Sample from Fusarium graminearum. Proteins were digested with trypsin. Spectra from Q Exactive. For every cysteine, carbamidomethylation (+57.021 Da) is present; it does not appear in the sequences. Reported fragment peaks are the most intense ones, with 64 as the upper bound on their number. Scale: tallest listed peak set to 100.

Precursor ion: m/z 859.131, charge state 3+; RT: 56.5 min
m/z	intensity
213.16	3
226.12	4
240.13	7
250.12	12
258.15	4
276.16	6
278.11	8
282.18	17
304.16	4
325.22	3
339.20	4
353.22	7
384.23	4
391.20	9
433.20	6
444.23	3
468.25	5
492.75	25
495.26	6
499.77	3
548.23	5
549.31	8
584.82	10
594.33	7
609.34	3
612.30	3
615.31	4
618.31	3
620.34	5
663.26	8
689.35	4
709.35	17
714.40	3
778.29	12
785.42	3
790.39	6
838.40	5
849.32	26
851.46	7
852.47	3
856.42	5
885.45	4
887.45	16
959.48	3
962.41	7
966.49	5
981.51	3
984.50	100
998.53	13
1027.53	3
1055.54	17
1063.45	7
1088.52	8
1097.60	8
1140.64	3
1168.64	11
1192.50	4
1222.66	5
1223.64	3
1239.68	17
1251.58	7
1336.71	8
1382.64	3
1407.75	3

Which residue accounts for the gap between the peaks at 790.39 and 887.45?
The spacing of 97.06 matches proline (P), whose residue mass is 97.05.

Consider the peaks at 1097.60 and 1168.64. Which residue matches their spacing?
The residue matching the gap of 71.04 is alanine (A), residue mass 71.04.

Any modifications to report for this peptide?
Nope.

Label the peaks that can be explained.
276.16 → y2 +EK
618.31 → y5 +QVD
689.35 → y6 +A
790.39 → y7 +T
887.45 → y8 +P
444.23 → y8²⁺
984.50 → y9 +P
492.75 → y9²⁺
1055.54 → y10 +A
620.34 → y12²⁺ +AL
213.16 → b2 +LV
384.23 → b4 +GN
609.34 → b6 +PQ
851.46 → b8 +LE
998.53 → b9 +F
1097.60 → b10 +V
1168.64 → b11 +A
1239.68 → b12 +A
258.15 → y2-H2O
966.49 → y9-H2O
981.51 → b9-NH3
1222.66 → b12-NH3
1140.64 → a11
226.12 → internal PQ
240.13 → internal AAP
282.18 → internal PAL
339.20 → internal PQL
353.22 → internal APAL
468.25 → internal PQLE
495.26 → internal PPTAQ
594.33 → internal PPTAQV
612.30 → internal PTAQVD
615.31 → internal PQLEF

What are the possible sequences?
LVGNPQLEFVAAPALAPPTAQVDEK, firm, 99%

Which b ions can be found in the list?
b2, b4, b6, b8, b9, b10, b11 and b12.